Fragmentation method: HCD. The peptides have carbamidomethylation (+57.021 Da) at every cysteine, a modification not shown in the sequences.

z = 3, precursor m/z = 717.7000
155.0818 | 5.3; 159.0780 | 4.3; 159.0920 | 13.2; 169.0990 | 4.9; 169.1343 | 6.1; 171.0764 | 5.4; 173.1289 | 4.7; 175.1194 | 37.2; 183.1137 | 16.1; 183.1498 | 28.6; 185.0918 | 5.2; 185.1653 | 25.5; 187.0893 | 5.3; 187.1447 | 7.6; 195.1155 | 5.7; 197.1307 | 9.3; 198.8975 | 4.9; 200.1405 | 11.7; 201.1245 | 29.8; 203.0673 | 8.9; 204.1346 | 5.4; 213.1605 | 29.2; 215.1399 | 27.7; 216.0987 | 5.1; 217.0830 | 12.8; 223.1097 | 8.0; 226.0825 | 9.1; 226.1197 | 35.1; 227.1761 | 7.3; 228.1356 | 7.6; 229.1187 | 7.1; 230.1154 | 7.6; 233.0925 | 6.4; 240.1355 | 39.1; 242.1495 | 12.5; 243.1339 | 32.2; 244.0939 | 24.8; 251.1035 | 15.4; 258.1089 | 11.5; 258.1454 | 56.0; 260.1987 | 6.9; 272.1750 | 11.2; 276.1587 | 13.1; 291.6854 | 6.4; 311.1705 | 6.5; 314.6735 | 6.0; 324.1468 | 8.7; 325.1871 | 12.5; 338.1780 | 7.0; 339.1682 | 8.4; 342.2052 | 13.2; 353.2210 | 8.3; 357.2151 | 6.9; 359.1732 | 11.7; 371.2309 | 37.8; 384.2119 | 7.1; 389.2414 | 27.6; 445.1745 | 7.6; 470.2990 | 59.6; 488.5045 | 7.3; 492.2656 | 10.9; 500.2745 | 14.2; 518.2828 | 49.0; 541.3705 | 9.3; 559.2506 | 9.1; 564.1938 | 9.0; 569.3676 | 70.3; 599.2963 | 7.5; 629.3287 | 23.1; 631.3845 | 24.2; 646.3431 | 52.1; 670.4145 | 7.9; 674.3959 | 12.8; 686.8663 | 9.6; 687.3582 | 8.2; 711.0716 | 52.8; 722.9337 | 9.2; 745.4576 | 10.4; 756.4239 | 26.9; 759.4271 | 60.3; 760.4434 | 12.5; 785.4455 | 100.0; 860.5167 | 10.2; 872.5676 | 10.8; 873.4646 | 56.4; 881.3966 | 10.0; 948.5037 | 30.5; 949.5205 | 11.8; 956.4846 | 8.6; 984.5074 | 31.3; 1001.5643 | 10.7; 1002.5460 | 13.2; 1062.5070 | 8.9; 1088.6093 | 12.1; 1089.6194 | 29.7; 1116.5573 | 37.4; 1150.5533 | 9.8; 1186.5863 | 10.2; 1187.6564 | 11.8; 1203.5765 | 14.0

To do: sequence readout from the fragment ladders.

Neutral precursor mass: 2150.078 Da, from m/z 717.7000 at charge 3+.

For the y series, read from the C-terminus and start from water plus a proton (19.018):
y2 276.1587: +257.1409 = maybe E + K, or R + T; order not shown
y3 389.2414: +113.0827 = L/I
y4 518.2828: +129.0414 = E
y5 646.3431: +128.0603 = Q
y6 759.4271: +113.0840 = L/I
y7 873.4646: +114.0375 = N
y9 1116.5573: +243.0927 = maybe D + Q, or E + N, or G + W; order not shown
y10 1203.5765: +87.0192 = S
Remainder from the last y ion to MH+: 947.51 = a stretch that the mass alone does not identify

The b series goes from the N-terminus, and its starting value is a proton (1.007):
b2 258.1454: +257.1381 = maybe E + K, or R + T; order not shown
b3 371.2309: +113.0855 = L/I
b4 470.2990: +99.0681 = V
b5 569.3676: +99.0686 = V
b6 670.4145: +101.0469 = T
b7 785.4455: +115.0310 = D
b8 948.5037: +163.0582 = Y
b10 1150.5533: +202.0496 = maybe D + S; order not shown

The complement of y 1116.5573 lies 115.02 from b 1150.5533: D
The complement of y 873.4646 lies 128.07 from b 1150.5533: Q

From these steps alone: (257.1381 Da)LVVTDYSDQNLQEL(257.1409 Da). Leu and Ile weigh the same, so both are written L.

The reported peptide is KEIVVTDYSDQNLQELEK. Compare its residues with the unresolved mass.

257.1381 Da is KE, whose residues add up to 257.138.
257.1409 Da is EK, whose residues add up to 257.138.
Whole peptide: calculated 2150.074 Da, measured 2150.078.

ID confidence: secure, 99%
Ion assignments: internal VT-CO 173.1289; internal VT-H2O 183.1137; internal IV-CO 185.1653; internal NL-CO 200.1405; internal VT 201.1245; internal SD 203.0673; internal IV 213.1605; internal EI-CO 215.1399; internal DQ-CO 216.0987; internal TD 217.0830; internal YS-CO 223.1097; internal NL 228.1356; internal QE-CO 230.1154; internal YS-H2O 233.0925; b2-H2O 240.1355; internal LQ 242.1495; internal EI 243.1339; internal DQ 244.0939; internal YS 251.1035; internal QE 258.1089; b2 258.1454; y2 276.1587; y5-H2O^2 314.6735; internal EIV 342.2052; b3-H2O 353.2210; b3 371.2309; y3 389.2414; b4 470.2990; y8-H2O^2 492.2656; y4-H2O 500.2745; y4 518.2828; a5 541.3705; b5 569.3676; y5 646.3431; b6 670.4145; y6 759.4271; b7 785.4455; y7 873.4646; b8 948.5037; y8-NH3 984.5074; y9 1116.5573; b10 1150.5533; y10 1203.5765